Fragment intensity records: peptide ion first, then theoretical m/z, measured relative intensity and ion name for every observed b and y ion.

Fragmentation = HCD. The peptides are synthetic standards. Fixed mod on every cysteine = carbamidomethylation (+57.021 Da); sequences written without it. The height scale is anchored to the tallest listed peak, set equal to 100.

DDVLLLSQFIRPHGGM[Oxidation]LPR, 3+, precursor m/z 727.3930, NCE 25
175.119 2.47 <y1>
231.061 8.19 <b2>
272.172 1.47 <y2>
330.130 56.98 <b3>
440.727 1.76 <y8 2+>
443.214 44.78 <b4>
518.777 20.17 <y9 2+>
556.298 35.40 <b5>
575.319 10.48 <y10 2+>
646.334 1.80 <y6>
648.853 15.67 <y11 2+>
650.867 2.49 <b11 2+>
669.382 12.32 <b6>
712.883 18.74 <y12 2+>
756.399 99.95 <y13 2+>
812.941 100.00 <y14 2+>
869.483 70.65 <y15 2+>
880.446 7.77 <y8>
926.025 29.86 <y16 2+>
975.559 3.63 <y17 2+>
1031.541 2.07 <b9>
1144.625 2.40 <b10>

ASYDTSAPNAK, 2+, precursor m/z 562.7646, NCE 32
147.113 4.28 <y1>
159.076 28.78 <b2>
218.150 7.07 <y2>
250.645 0.19 <y5 2+>
322.140 1.91 <b3>
332.193 4.92 <y3>
344.685 2.00 <y7 2+>
429.246 100.00 <y4>
437.167 7.00 <b4>
483.730 1.92 <y9 2+>
500.283 29.08 <y5>
527.246 0.35 <y10 2+>
538.214 3.93 <b5>
587.315 44.82 <y6>
625.246 0.53 <b6>
688.362 58.74 <y7>
696.284 0.36 <b7>
803.389 61.77 <y8>
966.453 16.63 <y9>
1053.485 3.04 <y10>

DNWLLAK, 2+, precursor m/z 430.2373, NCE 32
147.113 68.07 <y1>
218.150 100.00 <y2>
230.077 36.18 <b2>
315.702 1.37 <y5 2+>
331.234 90.33 <y3>
416.156 13.21 <b3>
444.318 66.46 <y4>
529.241 2.29 <b4>
630.397 52.69 <y5>
744.440 1.87 <y6>

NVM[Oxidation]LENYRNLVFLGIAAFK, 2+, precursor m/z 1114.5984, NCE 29
147.113 65.92 <y1>
214.119 31.45 <b2>
294.181 90.92 <y2>
361.154 35.52 <b3>
365.218 54.25 <y3>
436.255 100.00 <y4>
606.361 71.29 <y6>
632.311 49.07 <b10 2+>
866.513 49.88 <y8>
1362.683 32.30 <b11>
1622.836 30.37 <b13>
1679.857 36.25 <b14>
1792.941 33.01 <b15>

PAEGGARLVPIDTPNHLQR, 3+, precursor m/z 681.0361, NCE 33
169.097 46.75 <b2>
175.119 35.52 <y1>
298.140 10.10 <b3>
303.178 8.81 <y2>
376.706 9.19 <b8 2+>
382.712 46.51 <y6 2+>
416.262 18.66 <y3>
426.240 36.13 <b9 2+>
433.236 55.86 <y7 2+>
474.767 35.89 <b10 2+>
553.320 22.94 <y4>
588.822 20.94 <b12 2+>
595.817 27.32 <y10 2+>
667.363 27.37 <y5>
764.416 100.00 <y6>
851.473 61.52 <b9>
865.464 57.86 <y7>
872.484 54.49 <y16 2+>
937.006 82.91 <y17 2+>
972.524 95.17 <y18 2+>
980.491 45.02 <y8>
1176.637 49.24 <b12>
1190.628 26.51 <y10>

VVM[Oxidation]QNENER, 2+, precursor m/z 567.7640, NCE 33
199.144 51.22 <b2>
418.204 31.96 <y3>
468.696 100.00 <y7 2+>
518.230 56.84 <y8 2+>
661.290 55.66 <y5>
789.349 77.39 <y6>
936.384 82.91 <y7>

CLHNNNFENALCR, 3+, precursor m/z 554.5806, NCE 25
168.078 0.54 <y2 2+>
175.119 6.38 <y1>
224.620 2.03 <y3 2+>
260.139 2.34 <y4 2+>
274.122 2.92 <b2>
317.160 4.62 <y5 2+>
320.137 3.10 <b5 2+>
335.150 21.00 <y2>
377.158 36.33 <b6 2+>
381.682 1.43 <y6 2+>
411.181 3.48 <b3>
448.234 42.36 <y3>
450.693 20.26 <b7 2+>
455.216 4.57 <y7 2+>
515.214 10.55 <b8 2+>
519.271 32.18 <y4>
525.224 1.81 <b4>
572.235 7.79 <b9 2+>
607.754 13.78 <b10 2+>
633.314 100.00 <y5>
639.267 8.22 <b5>
664.296 0.63 <b11 2+>
694.810 1.25 <y11 2+>
751.352 0.79 <y12 2+>
753.310 45.56 <b6>
762.356 55.52 <y6>
900.378 17.16 <b7>
909.425 7.62 <y7>
1029.421 8.52 <b8>
1214.501 1.09 <b10>

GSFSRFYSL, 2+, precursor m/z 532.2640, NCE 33
132.102 75.88 <y1>
145.061 20.72 <b2>
219.134 100.00 <y2>
292.129 1.14 <b3>
379.161 2.29 <b4>
382.197 2.80 <y3>
460.237 2.33 <y7 2+>
466.717 1.66 <b8 2+>
529.266 1.13 <y4>
535.262 39.75 <b5>
682.331 34.47 <b6>
685.367 16.94 <y5>
772.399 98.63 <y6>
845.394 63.62 <b7>
919.467 64.01 <y7>
932.426 39.65 <b8>

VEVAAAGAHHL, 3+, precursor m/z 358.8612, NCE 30
132.102 7.09 <y1>
229.118 100.00 <b2>
239.132 3.92 <y4 2+>
267.643 14.22 <y5 2+>
269.161 88.48 <y2>
303.161 36.74 <y6 2+>
328.187 14.50 <b3>
338.680 24.18 <y7 2+>
374.198 11.86 <y8 2+>
399.224 11.30 <b4>
406.220 45.61 <y3>
470.261 8.12 <b5>
477.257 12.81 <y4>
534.278 87.26 <y5>
605.315 87.16 <y6>
676.353 76.95 <y7>
747.390 74.02 <y8>

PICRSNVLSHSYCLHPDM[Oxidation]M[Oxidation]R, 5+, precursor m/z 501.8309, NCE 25
175.119 9.35 <y1>
211.144 20.23 <b2>
341.138 100.00 <y5 2+>
364.679 4.07 <b6 2+>
388.870 27.03 <b10 3+>
414.213 12.49 <b7 2+>
417.880 15.72 <b11 3+>
470.755 6.98 <b8 2+>
514.271 8.19 <b9 2+>
525.578 7.55 <b13 3+>
546.225 14.83 <y8 2+>
560.243 5.48 <y13 3+>
582.801 7.01 <b10 2+>
608.959 15.08 <b15 3+>
614.308 9.66 <b5>
627.757 15.95 <y9 2+>
671.273 36.69 <y10 2+>
681.269 24.33 <y5>
787.864 12.77 <b13 2+>
844.406 14.94 <b14 2+>

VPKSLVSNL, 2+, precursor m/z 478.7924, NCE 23
132.102 33.23 <y1>
197.128 8.58 <b2>
246.145 26.56 <y2>
325.223 5.27 <b3>
333.177 25.59 <y3>
413.245 25.39 <b8 2+>
429.258 100.00 <y8 2+>
432.245 4.49 <y4>
525.340 15.80 <b5>
624.408 49.83 <b6>
632.361 6.09 <y6>
711.440 33.52 <b7>
760.456 20.86 <y7>
825.483 45.19 <b8>
857.509 68.46 <y8>

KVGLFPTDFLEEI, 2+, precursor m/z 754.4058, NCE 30
132.102 67.04 <y1>
261.145 17.30 <y2>
398.276 32.86 <b4>
503.271 13.94 <y4>
503.274 13.94 <b9 2+>
545.345 71.34 <b5>
858.472 54.54 <b8>
963.467 19.15 <y8>
1005.540 100.00 <b9>
1118.625 73.00 <b10>
1247.667 65.04 <b11>
1376.710 23.08 <b12>

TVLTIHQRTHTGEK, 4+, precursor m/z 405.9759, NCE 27
147.113 11.23 <y1>
201.123 18.88 <b2>
276.155 1.06 <y2>
314.207 1.00 <b3>
333.177 3.12 <y3>
365.188 7.91 <y9 3+>
402.883 14.32 <y10 3+>
414.720 2.30 <y7 2+>
434.225 6.15 <y4>
436.565 26.83 <y11 3+>
474.260 100.00 <y12 3+>
478.749 15.95 <y8 2+>
492.264 0.48 <b13 3+>
507.283 6.41 <y13 3+>
547.279 56.88 <y9 2+>
571.283 0.82 <y5>
603.821 50.88 <y10 2+>
654.344 70.41 <y11 2+>
672.331 1.55 <y6>
710.886 6.81 <y12 2+>
828.432 1.26 <y7>
956.491 2.83 <y8>
1093.550 0.64 <y9>

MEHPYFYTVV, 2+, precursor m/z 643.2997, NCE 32
118.086 38.31 <y1>
217.155 62.99 <y2>
398.149 92.19 <b3>
535.226 8.89 <b8 2+>
658.265 34.40 <b5>
805.334 100.00 <b6>
968.397 77.78 <b7>
1069.445 51.32 <b8>